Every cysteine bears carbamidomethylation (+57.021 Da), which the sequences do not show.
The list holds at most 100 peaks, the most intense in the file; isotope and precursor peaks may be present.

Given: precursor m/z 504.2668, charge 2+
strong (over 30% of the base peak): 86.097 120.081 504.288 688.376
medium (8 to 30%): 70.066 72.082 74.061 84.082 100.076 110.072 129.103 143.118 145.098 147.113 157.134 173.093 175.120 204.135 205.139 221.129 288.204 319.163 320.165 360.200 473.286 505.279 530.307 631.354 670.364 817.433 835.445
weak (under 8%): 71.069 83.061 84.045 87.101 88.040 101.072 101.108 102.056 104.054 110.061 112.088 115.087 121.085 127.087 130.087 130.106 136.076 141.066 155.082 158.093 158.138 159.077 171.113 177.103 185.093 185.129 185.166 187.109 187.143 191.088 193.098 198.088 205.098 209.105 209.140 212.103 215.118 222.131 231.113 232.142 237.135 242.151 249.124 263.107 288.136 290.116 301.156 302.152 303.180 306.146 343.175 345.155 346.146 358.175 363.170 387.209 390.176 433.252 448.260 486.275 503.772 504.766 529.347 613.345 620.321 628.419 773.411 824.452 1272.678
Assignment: ATFGTGIGAGR
ID confidence: very strong
PTMs: none
Formula: C43H70N14O14
Calculated monoisotopic mass: 1006.5196 Da
Cleavages seen: 9 of 10
Source protein: HTH-type transcriptional repressor KstR2 (kstR4, A0ABY3YV81)
Protein's organism: Streptomyces rimosus
Order not shown by the fragments: A1-T2
What each peak is:
imm. T	74.061
imm. L/I	86.097
imm. L/I iso1	87.101
imm. R-NH3	112.088
imm. F	120.081
imm. F iso1	121.085
internal GT-H2O	141.066
internal GI-CO	143.118
a2	145.098
b2-H2O	155.082
y1-NH3	158.093
internal GT	159.077
internal GI	171.113
b2	173.093
y1	175.120
internal FG-CO	177.103
internal FG	205.098
y2-NH3	215.118
internal TF-CO	221.129
internal TF-CO iso1	222.131
internal TF-H2O	231.113
y2	232.142
internal IGA	242.151
internal TF	249.124
internal TFG-H2O	288.136
b3-H2O	302.152
y3	303.180
internal TFG	306.146
b3	320.165
y4-NH3	343.175
y4	360.200
internal FGTG	363.170
y5	473.286
y6	530.307
y7-H2O	613.345
y7	631.354
y8-H2O	670.364
y8	688.376
y9-H2O	817.433
y9	835.445

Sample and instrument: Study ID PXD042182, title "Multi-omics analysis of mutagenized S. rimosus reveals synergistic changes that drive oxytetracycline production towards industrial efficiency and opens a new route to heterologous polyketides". Species of origin: Streptomyces rimosus subsp. rimosus. The sample: material: cells. Cleavage enzyme: trypsin. MS/MS acquired on Q Exactive HF. Multiply charged fragments may be listed at their singly charged m/z, since the data were charge-deconvoluted.